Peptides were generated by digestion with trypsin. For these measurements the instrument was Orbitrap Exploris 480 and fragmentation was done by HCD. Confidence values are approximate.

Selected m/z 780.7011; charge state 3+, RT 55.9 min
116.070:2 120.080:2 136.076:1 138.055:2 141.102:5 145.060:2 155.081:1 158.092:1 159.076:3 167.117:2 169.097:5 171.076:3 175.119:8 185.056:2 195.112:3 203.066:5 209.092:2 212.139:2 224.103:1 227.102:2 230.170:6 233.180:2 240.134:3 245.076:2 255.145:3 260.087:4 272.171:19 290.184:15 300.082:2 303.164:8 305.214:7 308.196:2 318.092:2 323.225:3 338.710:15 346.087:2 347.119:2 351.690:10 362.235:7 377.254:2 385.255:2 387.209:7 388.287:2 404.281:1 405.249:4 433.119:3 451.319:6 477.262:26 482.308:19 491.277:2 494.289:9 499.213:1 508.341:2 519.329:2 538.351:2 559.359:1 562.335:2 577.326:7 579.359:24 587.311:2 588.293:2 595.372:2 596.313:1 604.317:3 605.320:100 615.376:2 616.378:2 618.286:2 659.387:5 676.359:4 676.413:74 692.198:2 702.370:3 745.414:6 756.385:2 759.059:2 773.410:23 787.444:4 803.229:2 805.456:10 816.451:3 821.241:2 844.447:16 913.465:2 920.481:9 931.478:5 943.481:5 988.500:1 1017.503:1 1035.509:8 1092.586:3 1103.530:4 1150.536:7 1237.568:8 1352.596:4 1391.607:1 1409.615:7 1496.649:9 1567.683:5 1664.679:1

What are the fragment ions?
y1 +R 175.119
y2 +P 272.171
y3 +L 385.255
y4 +P 482.308
y5 +P 579.359
y5^2 290.184
y6 +P 676.413
y6^2 338.710
y7 +E 805.456
y8 +D 920.481
y9 +D 1035.509
y10 +D 1150.536
y11 +S 1237.568
y12 +D 1352.596
y13 +G 1409.615
y14 +S 1496.649
y15 +A 1567.683
b1 +[TMTpro]-G 362.235
b2 +D 477.262
b3 +Q 605.320
b4 +P 702.370
b5 +A 773.410
b6 +A 844.447
b7 +S 931.478
b8 +G 988.500
b9 +D 1103.530
b14 1664.679
y1-NH3 158.092
y2-NH3 255.145
y5-NH3 562.335
y6-NH3 659.387
y7-H2O 787.444
y9-H2O 1017.503
y13-H2O 1391.607
b3-H2O 587.311
b3-NH3 588.293
b5-NH3 756.385
b7-H2O 913.465
a3 577.326
a5 745.414
a6 816.451
int PA-CO 141.102
int SG 145.060
int AS 159.076
int PP-CO 167.117
int PA 169.097
int DS-H2O 185.056
int PP 195.112
int DS 203.066
int EP-H2O 209.092
int EP 227.102
int PAA 240.134
int DE 245.076
int SGD 260.087
int DSD-H2O 300.082
int PPL 308.196
int DSD 318.092
int DDD 346.087
int SGDS 347.119
int PPPL 405.249
int DSDD 433.119
int PAASGD 499.213
whole tag 305.214

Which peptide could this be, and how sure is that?
[TMTpro]-GDQPAASGDSDDDEPPPLPR
Match confidence: 99%
Other contenders: -

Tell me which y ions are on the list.
y1, y2, y3, y4, y5, y6, y7, y8, y9, y10, y11, y12, y13, y14 and y15.

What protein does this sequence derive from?
Membrane-associated progesterone receptor component 1 (PGRMC1, O00264), residues 48 to 67.

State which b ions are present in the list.
b1, b2, b3, b4, b5, b6, b7, b8, b9 and b14.